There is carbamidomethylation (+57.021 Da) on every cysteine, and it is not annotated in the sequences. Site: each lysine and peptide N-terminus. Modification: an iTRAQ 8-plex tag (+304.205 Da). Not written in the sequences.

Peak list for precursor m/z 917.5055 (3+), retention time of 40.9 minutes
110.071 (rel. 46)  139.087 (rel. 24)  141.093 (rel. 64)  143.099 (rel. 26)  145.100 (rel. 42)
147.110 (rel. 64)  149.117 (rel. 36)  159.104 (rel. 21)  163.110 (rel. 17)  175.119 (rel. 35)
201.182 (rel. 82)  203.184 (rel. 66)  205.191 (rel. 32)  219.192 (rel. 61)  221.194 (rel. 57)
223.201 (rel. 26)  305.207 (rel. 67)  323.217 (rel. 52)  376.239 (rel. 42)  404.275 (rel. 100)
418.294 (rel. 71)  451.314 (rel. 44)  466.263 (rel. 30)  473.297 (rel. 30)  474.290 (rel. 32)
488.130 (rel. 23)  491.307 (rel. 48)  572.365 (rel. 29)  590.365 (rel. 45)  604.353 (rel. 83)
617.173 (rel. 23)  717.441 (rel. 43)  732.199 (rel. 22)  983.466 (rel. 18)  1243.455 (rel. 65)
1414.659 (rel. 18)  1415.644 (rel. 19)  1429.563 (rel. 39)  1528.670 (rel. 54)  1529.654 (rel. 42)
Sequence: IGDEETEFKVESVEVK
Confidence in the match: tentative, 60%
Next best: VLSEVGAPAEEAERHATTVRAPR [speculative, 10%]
Different peptides fit this precursor.
Observed mass: 2749.495 Da
Labelled peaks (best match):
b1	418.294
y1	451.314

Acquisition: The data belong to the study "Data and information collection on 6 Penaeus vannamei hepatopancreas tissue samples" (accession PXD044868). Sample from Penaeus vannamei. Conditions of this sample: material: hepatopancreas; treatment: white spot syndrome virus infection; time: 12 h post infection. Protease: trypsin. Instrument for these spectra: Q Exactive HF.